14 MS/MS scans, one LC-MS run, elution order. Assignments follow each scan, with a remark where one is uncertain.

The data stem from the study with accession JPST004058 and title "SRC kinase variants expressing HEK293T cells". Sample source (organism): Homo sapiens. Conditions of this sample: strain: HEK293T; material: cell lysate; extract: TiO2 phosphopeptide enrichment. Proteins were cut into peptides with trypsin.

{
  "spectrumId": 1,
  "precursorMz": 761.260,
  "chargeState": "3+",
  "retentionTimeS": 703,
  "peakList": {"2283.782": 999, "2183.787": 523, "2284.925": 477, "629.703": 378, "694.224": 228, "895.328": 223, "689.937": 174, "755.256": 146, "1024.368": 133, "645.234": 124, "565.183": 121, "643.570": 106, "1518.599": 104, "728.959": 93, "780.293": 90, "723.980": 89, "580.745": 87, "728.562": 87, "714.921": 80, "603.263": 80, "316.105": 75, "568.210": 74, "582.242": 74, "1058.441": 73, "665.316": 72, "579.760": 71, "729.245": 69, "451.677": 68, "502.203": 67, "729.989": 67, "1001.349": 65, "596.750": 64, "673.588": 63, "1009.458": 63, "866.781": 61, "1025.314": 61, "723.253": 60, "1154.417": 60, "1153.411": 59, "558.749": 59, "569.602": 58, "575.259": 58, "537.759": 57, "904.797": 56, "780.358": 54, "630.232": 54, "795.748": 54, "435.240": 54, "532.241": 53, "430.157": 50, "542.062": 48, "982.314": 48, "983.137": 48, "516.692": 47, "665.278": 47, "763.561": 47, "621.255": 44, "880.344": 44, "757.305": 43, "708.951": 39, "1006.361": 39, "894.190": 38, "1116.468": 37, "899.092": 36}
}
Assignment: GKHS(ph)LDS(ph)DEEEDDDDGGSSK - highly likely, 90%
Mods: phosphorylation on S4 and phosphorylation on S7
Elemental formula: C81H126N24O49P2
Calculated monoisotopic mass: 2280.7581 Da
Share of listed intensity explained: 29%
Taxon: Homo sapiens
Peak annotations: 451.677 -> b8-H3PO4++, 532.241 -> y6-H2O, 565.183 -> b9++, 568.210 -> y11-H2O++, 603.263 -> b5, 629.703 -> b10++, 645.234 -> b11-H3PO4++, 665.278 -> y7, 694.224 -> b11++, 755.256 -> parent-H2O+++, 780.293 -> y8, 895.328 -> y9, 982.314 -> b8-H2O, 1006.361 -> y10-H2O, 1024.368 -> y10, 1153.411 -> y11, 1154.417 -> y11 isotope

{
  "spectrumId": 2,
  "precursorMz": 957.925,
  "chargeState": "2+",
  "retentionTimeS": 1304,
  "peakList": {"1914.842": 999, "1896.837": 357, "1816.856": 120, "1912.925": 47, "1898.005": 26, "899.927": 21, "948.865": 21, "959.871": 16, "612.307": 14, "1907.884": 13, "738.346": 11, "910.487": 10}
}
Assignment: ERGSS(ph)LSGTDDGAQEVVK - less likely, 20%; or ERGSSLS(ph)GTDDGAQEVVK - less likely, 15%; or ERGS(ph)SLSGTDDGAQEVVK - less likely, 15%; or ERGSSLSGT(ph)DDGAQEVVK - less likely, 10%
Peak annotations, taking the likeliest candidate: 612.307 -> b6-H3PO4, 1914.842 -> parent

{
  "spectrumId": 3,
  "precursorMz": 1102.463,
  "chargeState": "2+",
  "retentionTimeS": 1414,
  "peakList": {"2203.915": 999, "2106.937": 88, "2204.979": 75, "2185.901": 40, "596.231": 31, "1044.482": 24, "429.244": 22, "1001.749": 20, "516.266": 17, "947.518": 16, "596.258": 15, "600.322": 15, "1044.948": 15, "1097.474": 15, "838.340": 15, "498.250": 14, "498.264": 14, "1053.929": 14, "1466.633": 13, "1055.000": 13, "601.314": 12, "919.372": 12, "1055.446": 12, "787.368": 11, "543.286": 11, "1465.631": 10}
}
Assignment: LSS(ph)EVSGSGSGNFGEEGNPQGK - less likely, 15%; or LSSEVSGSGS(ph)GNFGEEGNPQGK - less likely, 15%; or LS(ph)SEVSGSGSGNFGEEGNPQGK - less likely, 10%; or LSSEVSGS(ph)GSGNFGEEGNPQGK - less likely, 10%
Peak annotations, taking the likeliest candidate: 429.244 -> y4, 498.250 -> b5-H3PO4, 543.286 -> y5, 596.231 -> b5, 1044.482 -> y10-H2O, 2203.915 -> parent

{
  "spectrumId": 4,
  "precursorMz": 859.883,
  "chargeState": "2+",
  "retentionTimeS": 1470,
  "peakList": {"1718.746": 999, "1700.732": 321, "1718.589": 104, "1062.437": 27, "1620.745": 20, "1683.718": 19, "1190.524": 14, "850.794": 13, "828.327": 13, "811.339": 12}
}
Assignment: ENGEVKPY(ph)SIEMSR - less likely, 35%; or ENGEVKPYSIEMS(ph)R - less likely, 10%; or ENGEVKPYS(ph)IEMSR - less likely, 10%
Peak annotations, taking the likeliest candidate: 1062.437 -> y8, 1190.524 -> y9, 1718.746 -> parent

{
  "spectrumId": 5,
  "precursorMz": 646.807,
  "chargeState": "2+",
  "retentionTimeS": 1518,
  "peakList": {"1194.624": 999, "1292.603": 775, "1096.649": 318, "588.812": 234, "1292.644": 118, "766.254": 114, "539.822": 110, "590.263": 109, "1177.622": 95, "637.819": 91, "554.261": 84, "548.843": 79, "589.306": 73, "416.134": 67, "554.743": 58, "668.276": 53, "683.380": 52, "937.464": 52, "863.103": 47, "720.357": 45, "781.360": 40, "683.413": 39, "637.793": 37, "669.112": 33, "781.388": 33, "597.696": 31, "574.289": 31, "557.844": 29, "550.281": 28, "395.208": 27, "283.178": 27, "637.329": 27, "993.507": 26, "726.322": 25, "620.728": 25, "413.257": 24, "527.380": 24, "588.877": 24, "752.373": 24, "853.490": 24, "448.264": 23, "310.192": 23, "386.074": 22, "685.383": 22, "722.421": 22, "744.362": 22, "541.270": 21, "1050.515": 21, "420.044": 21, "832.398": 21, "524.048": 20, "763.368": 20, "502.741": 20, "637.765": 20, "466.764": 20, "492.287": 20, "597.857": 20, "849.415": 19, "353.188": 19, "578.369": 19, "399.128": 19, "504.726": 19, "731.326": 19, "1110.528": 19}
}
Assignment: LATKLS(ph)SS(ph)LGR - about even, 55%; or LATKLSS(ph)S(ph)LGR - less likely, 25%; or LATKLS(ph)S(ph)SLGR - less likely, 10%
Taxon: Homo sapiens
Peak annotations, taking the likeliest candidate: 541.270 -> y10-H3PO4++, 554.743 -> y9++, 590.263 -> y10++, 637.793 -> parent-H2O++, 668.276 -> y6-H3PO4, 683.413 -> b7-H3PO4, 763.368 -> b7-H2O, 766.254 -> y6, 781.360 -> y7-H3PO4, 781.388 -> b7, 1292.603 -> parent

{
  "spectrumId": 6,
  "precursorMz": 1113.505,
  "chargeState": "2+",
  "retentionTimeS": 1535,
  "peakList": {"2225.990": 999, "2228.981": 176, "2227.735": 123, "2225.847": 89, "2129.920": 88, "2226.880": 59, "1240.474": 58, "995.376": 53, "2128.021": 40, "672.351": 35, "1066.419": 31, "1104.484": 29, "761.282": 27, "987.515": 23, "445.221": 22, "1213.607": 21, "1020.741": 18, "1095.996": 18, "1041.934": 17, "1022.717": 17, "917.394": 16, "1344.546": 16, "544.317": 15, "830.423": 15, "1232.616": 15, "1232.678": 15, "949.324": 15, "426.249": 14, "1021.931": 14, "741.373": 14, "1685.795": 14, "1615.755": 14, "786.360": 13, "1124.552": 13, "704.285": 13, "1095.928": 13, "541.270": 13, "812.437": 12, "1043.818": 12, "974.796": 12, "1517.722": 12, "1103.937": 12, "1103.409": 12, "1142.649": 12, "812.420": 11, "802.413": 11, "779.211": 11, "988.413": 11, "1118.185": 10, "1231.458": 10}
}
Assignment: LASTAVESAGVSSAPEGTS(ph)PGDR - more likely than not, 80%; or LASTAVESAGVSSAPEGT(ph)SPGDR - less likely, 5%
Taxon: Homo sapiens
Peak annotations, taking the likeliest candidate: 672.351 -> b7, 741.373 -> b8-H2O, 812.420 -> b9-H2O, 830.423 -> b9, 995.376 -> y9, 1066.419 -> y10, 1104.484 -> parent-H2O++, 1213.607 -> b14-H2O, 1240.474 -> y12, 1615.755 -> b18

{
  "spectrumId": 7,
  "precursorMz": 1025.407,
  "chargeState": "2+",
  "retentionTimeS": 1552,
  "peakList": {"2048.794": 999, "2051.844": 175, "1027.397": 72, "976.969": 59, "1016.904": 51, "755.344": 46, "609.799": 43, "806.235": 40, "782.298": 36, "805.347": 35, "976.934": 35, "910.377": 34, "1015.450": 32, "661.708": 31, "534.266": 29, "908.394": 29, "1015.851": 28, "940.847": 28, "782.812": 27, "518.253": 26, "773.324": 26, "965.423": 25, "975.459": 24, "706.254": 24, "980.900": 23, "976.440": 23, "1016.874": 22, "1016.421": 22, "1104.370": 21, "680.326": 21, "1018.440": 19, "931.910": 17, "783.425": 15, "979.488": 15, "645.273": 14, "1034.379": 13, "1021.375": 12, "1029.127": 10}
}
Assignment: VADFTEQY(ph)NEQY(ph)GAVR - more likely than not, 75%; or VADFT(ph)EQYNEQY(ph)GAVR - less likely, 15%
Taxon: Homo sapiens
Peak annotations, taking the likeliest candidate: 534.266 -> b5, 645.273 -> y5, 773.324 -> y6, 1016.421 -> y8, 1016.904 -> parent-NH3++, 1034.379 -> b8

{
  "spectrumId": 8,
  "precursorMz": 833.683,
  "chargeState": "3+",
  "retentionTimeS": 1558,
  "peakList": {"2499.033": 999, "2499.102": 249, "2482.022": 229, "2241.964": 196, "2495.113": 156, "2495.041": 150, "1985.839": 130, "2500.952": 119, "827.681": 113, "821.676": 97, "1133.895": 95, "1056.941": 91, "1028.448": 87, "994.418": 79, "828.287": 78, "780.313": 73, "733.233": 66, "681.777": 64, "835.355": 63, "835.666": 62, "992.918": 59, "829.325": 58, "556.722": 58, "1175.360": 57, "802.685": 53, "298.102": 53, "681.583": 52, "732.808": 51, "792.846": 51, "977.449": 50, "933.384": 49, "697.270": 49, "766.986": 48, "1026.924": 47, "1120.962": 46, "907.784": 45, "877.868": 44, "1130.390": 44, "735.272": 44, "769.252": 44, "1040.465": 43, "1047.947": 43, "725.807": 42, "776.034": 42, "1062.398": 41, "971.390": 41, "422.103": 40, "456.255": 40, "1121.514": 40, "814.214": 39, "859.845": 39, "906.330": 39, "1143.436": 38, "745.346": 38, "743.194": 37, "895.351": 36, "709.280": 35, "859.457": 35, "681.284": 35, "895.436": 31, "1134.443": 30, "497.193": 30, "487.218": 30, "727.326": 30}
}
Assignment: EEGAGATEPEYYHY(ph)IPPAHC(cam)K - about even, 45%; or EEGAGATEPEYY(ph)HYIPPAHC(cam)K - about even, 40%
Taxon: Homo sapiens
Peak annotations, taking the likeliest candidate: 298.102 -> b3-H2O, 497.193 -> b6-H2O, 827.681 -> parent-H2O+++, 877.868 -> y13++, 933.384 -> y14-H2O++, 971.390 -> b10, 992.918 -> b17++, 1028.448 -> y16++, 1047.947 -> y17-H2O++, 1056.941 -> y17++, 1120.962 -> y19++, 1134.443 -> b11

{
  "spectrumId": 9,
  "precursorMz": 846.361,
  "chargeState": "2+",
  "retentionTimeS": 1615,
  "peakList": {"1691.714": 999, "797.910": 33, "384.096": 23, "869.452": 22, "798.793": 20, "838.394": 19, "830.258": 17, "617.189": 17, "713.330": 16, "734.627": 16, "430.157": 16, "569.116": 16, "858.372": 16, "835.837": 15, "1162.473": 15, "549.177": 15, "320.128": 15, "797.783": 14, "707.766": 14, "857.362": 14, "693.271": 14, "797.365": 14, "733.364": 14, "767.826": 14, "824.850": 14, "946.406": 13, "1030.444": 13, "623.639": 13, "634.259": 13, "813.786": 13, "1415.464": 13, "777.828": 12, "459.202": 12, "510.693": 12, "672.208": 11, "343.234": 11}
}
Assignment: ASY(ph)FIC(cam)HDQETIK - highly likely, 85%
Mods: phosphorylation on Y3 and carbamidomethylation on C6
Elemental formula: C71H107N18O26PS
Calculated monoisotopic mass: 1690.7062 Da
Share of listed intensity explained: 72%
Taxon: Homo sapiens
Peak annotations: 343.234 -> y3-H2O, 384.096 -> b3-H2O, 549.177 -> b4, 707.766 -> b11-H2O++, 733.364 -> y6, 797.365 -> parent-H3PO4++, 1030.444 -> y8, 1691.714 -> parent

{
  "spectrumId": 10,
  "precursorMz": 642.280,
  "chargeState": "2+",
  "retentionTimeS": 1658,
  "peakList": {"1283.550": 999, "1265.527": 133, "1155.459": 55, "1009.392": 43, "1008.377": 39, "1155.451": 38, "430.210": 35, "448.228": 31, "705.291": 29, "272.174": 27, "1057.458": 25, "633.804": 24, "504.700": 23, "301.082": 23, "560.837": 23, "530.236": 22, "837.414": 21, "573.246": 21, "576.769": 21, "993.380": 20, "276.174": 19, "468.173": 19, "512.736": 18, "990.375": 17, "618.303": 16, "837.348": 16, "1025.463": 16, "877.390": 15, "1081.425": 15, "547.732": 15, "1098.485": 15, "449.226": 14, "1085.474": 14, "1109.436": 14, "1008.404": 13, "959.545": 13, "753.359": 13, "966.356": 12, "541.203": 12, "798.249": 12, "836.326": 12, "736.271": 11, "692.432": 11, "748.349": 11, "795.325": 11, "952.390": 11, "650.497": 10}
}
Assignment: KFGDMSY(ph)SIR - highly likely, 85%
Mods: phosphorylation on Y7
Elemental formula: C53H83N14O19PS
Calculated monoisotopic mass: 1282.5417 Da
Share of listed intensity explained: 60%
Taxon: Homo sapiens
Peak annotations: 276.174 -> b2, 430.210 -> b4-H2O, 504.700 -> y8++, 705.291 -> y5, 836.326 -> y6, 990.375 -> y8-H2O, 1008.377 -> y8, 1109.436 -> b9, 1155.451 -> y9, 1283.550 -> parent

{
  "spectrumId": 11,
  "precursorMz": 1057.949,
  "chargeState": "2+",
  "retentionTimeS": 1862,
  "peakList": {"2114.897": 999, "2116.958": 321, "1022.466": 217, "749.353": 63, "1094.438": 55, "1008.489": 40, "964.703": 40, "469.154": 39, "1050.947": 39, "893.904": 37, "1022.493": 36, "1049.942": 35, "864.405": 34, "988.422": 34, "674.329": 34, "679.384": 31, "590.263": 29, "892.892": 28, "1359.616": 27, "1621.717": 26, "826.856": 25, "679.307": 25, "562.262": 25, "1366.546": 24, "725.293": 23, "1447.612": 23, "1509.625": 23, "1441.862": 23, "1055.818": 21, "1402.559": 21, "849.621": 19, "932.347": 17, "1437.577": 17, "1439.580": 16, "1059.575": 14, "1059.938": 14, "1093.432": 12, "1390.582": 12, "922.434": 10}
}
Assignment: GSEGYLAATY(ph)PTVGQTS(ph)PR - more likely than not, 70%; or GSEGYLAATY(ph)PTVGQT(ph)SPR - less likely, 10%
Taxon: Homo sapiens
Peak annotations, taking the likeliest candidate: 725.293 -> y6, 749.353 -> b8, 892.892 -> y15++, 1022.466 -> y9, 1093.432 -> b10, 1366.546 -> y11, 1390.582 -> b13, 1437.577 -> y12, 1447.612 -> b14, 1621.717 -> y14, 2114.897 -> parent

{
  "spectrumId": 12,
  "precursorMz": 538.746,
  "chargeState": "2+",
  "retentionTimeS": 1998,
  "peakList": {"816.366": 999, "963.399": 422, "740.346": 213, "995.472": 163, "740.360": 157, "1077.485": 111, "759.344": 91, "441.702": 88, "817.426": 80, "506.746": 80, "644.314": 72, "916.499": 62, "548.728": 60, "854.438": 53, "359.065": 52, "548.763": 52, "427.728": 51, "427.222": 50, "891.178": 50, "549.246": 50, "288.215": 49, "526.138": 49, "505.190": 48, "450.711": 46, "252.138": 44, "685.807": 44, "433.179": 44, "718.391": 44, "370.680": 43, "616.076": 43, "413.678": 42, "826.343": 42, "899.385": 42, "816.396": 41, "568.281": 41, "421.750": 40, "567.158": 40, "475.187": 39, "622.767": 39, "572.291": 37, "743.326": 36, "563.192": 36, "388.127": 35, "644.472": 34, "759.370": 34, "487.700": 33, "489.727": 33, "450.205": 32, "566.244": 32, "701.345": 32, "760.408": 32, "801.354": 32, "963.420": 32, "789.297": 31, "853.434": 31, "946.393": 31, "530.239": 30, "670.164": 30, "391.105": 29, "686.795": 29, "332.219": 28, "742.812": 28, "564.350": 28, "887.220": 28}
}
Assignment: LM(ox)GDY(ph)LLR - almost certain, 99%
Mods: oxidation on M2 and phosphorylation on Y5
Elemental formula: C44H74N11O16PS
Calculated monoisotopic mass: 1075.4773 Da
Share of listed intensity explained: 39%
Taxon: Homo sapiens
Peak annotations: 433.179 -> b4, 506.746 -> parent-CH4SO++, 530.239 -> parent-NH3++, 644.314 -> y4, 759.344 -> y5, 789.297 -> b6, 816.366 -> y6, 963.399 -> y7

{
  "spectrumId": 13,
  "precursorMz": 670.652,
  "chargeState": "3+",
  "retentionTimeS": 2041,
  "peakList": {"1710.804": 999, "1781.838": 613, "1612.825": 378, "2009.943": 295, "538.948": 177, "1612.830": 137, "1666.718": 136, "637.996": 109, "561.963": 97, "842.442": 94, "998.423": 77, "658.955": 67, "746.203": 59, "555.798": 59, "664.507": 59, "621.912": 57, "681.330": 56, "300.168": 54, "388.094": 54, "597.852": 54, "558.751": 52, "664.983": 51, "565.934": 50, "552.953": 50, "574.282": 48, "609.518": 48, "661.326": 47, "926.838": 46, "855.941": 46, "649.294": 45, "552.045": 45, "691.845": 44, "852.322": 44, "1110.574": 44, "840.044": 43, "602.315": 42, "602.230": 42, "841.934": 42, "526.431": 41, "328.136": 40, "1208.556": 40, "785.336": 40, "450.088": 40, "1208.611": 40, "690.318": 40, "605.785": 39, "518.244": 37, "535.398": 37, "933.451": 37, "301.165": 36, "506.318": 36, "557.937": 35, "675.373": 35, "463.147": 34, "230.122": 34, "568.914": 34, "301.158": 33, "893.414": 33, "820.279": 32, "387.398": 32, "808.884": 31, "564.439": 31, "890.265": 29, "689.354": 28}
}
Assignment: VEAPEYIPISDDPKAS(ph)AK - highly likely, 85%
Mods: phosphorylation on S16
Elemental formula: C86H137N20O33P
Calculated monoisotopic mass: 2008.9395 Da
Share of listed intensity explained: 53%
Taxon: Homo sapiens
Peak annotations: 555.798 -> y11-H3PO4++, 637.996 -> parent-H3PO4+++, 661.326 -> y12++, 664.983 -> parent-NH3+++, 681.330 -> y6, 842.442 -> y16-H3PO4++, 998.423 -> y9, 1110.574 -> y11-H3PO4, 1208.556 -> y11, 1612.825 -> y15-H3PO4, 1710.804 -> y15, 1781.838 -> y16, 2009.943 -> parent

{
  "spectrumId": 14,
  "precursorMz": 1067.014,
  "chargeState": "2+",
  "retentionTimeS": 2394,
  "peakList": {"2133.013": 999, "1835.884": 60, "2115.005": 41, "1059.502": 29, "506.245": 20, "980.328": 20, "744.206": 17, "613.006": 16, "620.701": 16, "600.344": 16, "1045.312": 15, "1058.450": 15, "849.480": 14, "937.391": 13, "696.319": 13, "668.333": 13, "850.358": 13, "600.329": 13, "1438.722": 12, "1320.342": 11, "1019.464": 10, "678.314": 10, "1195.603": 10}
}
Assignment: EPAPETADGPY(ph)LVIVEQPK - about even, 60%
Peak annotations: 600.329 -> y5, 678.314 -> b7-H2O, 696.319 -> b7, 850.358 -> b9-H2O, 1835.884 -> y16, 2133.013 -> parent